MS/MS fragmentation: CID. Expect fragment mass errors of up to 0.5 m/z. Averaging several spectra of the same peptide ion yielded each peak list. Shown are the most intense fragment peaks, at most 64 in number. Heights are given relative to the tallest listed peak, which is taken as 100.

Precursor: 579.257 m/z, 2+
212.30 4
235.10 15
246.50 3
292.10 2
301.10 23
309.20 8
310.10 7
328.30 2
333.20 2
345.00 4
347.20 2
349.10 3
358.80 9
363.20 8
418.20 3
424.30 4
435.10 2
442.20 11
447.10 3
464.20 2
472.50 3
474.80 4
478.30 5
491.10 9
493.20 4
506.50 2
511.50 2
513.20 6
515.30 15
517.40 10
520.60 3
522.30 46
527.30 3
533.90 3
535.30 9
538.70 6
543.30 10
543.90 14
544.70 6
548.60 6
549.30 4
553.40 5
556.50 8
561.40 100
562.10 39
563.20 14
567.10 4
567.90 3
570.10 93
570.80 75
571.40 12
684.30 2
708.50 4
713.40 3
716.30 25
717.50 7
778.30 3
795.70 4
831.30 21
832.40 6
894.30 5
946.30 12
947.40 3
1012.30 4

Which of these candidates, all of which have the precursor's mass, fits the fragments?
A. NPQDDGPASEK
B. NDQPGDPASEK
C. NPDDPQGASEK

Selected: C, NPDDPQGASEK. Count the b and y ions that match: 6 for A, 3 for B and 12 for C.

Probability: 98%
Annotated peaks:
y6-H2O++: 301.10
b3-H2O: 309.20
y7++: 358.80
y3: 363.20
b4: 442.20
y5: 491.10
y10++: 522.30
precursor-H2O++: 570.10
y7: 716.30
b8-NH3: 778.30
y8: 831.30
y8 isotope: 832.40
y9: 946.30
y9 isotope: 947.40